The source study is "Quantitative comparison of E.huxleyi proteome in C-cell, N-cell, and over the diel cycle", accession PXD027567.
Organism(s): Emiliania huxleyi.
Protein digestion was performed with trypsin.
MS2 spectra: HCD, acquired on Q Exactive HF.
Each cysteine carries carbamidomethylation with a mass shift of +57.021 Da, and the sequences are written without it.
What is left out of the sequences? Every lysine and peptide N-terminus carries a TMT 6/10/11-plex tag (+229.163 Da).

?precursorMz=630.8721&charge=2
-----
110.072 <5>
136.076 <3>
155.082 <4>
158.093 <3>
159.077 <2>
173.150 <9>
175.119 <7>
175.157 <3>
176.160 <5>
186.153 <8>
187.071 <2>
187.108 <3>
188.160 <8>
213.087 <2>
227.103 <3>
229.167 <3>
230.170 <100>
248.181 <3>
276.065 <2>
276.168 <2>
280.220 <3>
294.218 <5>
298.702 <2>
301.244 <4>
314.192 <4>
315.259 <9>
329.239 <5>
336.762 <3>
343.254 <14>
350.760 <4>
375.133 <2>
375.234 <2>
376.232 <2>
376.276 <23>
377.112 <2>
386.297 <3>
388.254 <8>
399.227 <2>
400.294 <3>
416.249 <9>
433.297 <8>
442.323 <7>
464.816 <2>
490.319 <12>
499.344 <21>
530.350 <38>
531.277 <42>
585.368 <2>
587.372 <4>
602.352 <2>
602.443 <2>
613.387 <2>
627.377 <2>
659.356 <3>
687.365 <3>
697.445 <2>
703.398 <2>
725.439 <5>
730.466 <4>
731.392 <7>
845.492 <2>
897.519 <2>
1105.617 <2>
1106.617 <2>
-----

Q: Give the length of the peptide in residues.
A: 7 residues in total.

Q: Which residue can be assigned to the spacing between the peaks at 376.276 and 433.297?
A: The gap is 57.021, which matches glycine (G), residue mass 57.021.

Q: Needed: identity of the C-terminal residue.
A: K = lysine.

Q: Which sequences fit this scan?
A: WDVTPGK
How sure: probable, 95%

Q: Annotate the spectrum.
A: 230.170 (cleaved tag), 376.276 (y1), 388.254 (a1), 416.249 (b1), 433.297 (y2), 530.350 (y3), 531.277 (b2), 602.352 (a3), 613.387 (y4-H2O), 703.398 (a4), 730.466 (y5), 731.392 (b4), 845.492 (y6)

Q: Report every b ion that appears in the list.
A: b1, b2 and b4.

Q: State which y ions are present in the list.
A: y1, y2, y3, y5 and y6.